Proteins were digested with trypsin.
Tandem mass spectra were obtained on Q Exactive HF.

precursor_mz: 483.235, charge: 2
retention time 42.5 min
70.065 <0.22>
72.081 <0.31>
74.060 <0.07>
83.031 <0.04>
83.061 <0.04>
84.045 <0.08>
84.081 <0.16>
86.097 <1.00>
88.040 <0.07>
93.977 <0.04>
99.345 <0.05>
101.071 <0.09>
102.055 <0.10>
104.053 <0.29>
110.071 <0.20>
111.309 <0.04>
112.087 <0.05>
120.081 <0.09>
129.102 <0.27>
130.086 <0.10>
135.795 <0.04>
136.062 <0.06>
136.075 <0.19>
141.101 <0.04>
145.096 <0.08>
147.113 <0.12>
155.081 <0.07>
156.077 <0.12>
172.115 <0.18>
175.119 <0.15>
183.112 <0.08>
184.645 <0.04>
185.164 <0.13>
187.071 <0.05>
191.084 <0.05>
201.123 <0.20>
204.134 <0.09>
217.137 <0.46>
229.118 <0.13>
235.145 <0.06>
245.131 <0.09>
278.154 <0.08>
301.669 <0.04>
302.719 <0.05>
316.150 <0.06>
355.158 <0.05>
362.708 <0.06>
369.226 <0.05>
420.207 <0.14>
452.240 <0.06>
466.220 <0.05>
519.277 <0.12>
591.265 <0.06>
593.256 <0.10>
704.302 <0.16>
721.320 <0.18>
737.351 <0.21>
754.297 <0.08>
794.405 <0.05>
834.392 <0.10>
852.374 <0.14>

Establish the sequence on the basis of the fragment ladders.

The neutral mass calculated from the precursor m/z 483.235 and charge 2+ is 964.455 Da.

y series, C-terminal end first, starting from the mass of water plus a proton (19.018):
y1 147.113: +128.095 = K
y2 204.134: +57.021 = G
y4 420.207: +216.073 = tentatively D + T, or E + S, order unknown
y5 519.277: +99.070 = V
y7 737.351: +218.074 = tentatively A + M(+15.99), or M + S, order unknown
y8 852.374: +115.023 = D
End of the y ladder to MH+: 113.09 = L/I

b series, reading in from the N-terminus, initial value a proton (1.007):
b2 229.118: +228.111 = tentatively D + L/I, or E + V, or M + P, order unknown
b3 316.150: +87.032 = S

The complement of y 519.277 lies 131.04 from b 316.150: M

Together the steps give LDSMV(216.073 Da)GK, with each open stretch written as its mass. L is written for L/I.

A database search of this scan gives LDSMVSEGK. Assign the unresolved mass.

SE weighs 216.075, for the gap of 216.073.
Calculated mass 964.454 Da; observed 964.455 Da.

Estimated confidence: near certain, 99%
Peak assignments:
- 147.113: y1
- 204.134: y2
- 420.207: y4
- 519.277: y5
- 737.351: y7
- 852.374: y8
- 229.118: b2
- 316.150: b3
- 129.102: y1-H2O
- 130.086: y1-NH3
- 201.123: a2
- 72.081: imm. V
- 84.045: imm. E-H2O
- 84.081: imm. K-NH3
- 86.097: imm. L/I
- 88.040: imm. D
- 102.055: imm. E
- 104.053: imm. M